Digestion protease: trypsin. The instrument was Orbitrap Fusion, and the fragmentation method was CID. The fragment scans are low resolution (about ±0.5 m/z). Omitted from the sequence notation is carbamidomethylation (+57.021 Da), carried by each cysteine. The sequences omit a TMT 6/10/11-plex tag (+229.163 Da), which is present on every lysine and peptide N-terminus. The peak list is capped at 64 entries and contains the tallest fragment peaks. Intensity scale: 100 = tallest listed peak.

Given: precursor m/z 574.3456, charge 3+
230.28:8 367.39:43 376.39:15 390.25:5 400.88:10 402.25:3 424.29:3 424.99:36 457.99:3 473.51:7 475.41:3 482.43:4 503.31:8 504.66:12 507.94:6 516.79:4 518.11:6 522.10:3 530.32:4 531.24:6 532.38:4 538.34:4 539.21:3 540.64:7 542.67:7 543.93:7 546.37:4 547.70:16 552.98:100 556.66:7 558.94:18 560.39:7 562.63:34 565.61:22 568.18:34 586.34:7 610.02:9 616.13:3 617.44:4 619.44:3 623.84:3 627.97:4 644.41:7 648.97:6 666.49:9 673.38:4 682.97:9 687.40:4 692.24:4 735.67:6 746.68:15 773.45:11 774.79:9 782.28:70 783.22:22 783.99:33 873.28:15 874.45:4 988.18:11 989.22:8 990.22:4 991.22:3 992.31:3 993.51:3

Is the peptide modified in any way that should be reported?
No modification to report.

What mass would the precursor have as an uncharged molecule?
Neutral mass = 3 × (m/z − 1.00728) = 1720.015 Da.

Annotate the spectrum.
367.39 y2++
424.99 y3++
568.18 p-H2O+++
376.39 y1
873.28 b6
666.49 y8++
610.02 y7++
503.31 b2
390.25 b1
874.45 b6 iso1
482.43 y4++
673.38 b8++
687.40 b4

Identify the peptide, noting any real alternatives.
CLALADDKK - 0.99